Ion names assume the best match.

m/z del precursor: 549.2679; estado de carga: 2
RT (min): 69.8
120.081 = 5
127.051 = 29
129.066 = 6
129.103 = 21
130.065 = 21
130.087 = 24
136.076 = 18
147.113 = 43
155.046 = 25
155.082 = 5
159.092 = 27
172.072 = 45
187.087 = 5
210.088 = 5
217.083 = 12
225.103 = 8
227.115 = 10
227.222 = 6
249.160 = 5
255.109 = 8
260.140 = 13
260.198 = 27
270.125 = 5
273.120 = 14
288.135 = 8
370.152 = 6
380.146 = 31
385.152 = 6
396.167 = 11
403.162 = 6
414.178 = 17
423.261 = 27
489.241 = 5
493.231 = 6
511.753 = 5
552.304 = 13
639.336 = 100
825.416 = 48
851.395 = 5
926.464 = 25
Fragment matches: 129.103 is y1-H2O, 130.087 is y1-NH3, 136.076 is immonium Y, 147.113 is y1, 155.046 is b2-NH3, 159.092 is immonium W, 172.072 is b2, 217.083 is internal SE, 255.109 is b3-H2O, 260.140 is internal TW-CO, 260.198 is y2, 270.125 is internal TW-H2O, 273.120 is b3, 288.135 is internal TW, 380.146 is internal SEY, 385.152 is internal WSE-H2O, 403.162 is internal WSE, 423.261 is y3, 493.231 is internal SEYL, 511.753 is y8-H2O++, 552.304 is y4, 639.336 is y5, 825.416 is y6, 926.464 is y7
Candidate: GNTWSEYLK, probability 99%
Modified residues: none | Chemical formula: C50H72N12O16 | Theoretical neutral mass: 1096.5189 Da | Precursor mass error: +2.1 ppm | Explained intensity: 79% | Species: Danio rerio | Residues the ladder does not order: G1-N2

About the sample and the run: This sample is of Danio rerio origin. The digest was prepared with trypsin. MS/MS fragmentation: HCD.